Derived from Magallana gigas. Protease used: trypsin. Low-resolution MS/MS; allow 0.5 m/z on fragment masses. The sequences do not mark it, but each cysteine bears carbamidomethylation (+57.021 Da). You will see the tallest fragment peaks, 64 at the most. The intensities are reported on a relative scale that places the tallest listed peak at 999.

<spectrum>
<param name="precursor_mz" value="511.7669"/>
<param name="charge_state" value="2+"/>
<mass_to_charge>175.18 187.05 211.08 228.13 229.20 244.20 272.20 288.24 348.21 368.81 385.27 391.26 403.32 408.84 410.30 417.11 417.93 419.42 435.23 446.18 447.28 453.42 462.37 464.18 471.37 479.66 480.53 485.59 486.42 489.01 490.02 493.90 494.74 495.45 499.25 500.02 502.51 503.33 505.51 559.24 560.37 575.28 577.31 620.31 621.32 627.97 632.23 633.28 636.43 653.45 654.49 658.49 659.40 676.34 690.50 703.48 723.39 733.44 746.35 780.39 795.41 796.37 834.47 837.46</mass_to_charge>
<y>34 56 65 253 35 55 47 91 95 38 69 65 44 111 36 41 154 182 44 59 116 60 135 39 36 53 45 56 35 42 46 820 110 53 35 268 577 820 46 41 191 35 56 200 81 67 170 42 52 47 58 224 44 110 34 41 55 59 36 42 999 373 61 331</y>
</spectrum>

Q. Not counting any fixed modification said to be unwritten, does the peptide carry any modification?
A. No, nothing to report.

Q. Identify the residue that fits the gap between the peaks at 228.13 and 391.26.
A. Peak-to-peak difference 163.13; matches tyrosine (Y), residue mass 163.06.

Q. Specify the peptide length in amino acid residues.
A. It has 8 residues.

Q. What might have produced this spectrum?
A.
1. VQYNTEIR (secure)

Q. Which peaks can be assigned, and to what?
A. 175.18 [y1], 211.08 [b2-NH3], 228.13 [b2], 288.24 [y2], 391.26 [b3], 462.37 [y7(2+)], 502.51 [parent-H2O(2+)], 632.23 [y5], 633.28 [y5 isotope], 795.41 [y6], 796.37 [y6 isotope]

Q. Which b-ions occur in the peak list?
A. b2 and b3.

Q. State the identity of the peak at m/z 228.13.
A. m/z 228.13: b2, the first 2 residues (VQ), charge 1+.

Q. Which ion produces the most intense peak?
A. The peak at m/z 795.41 is y6: the last 6 residues (YNTEIR), charge 1+.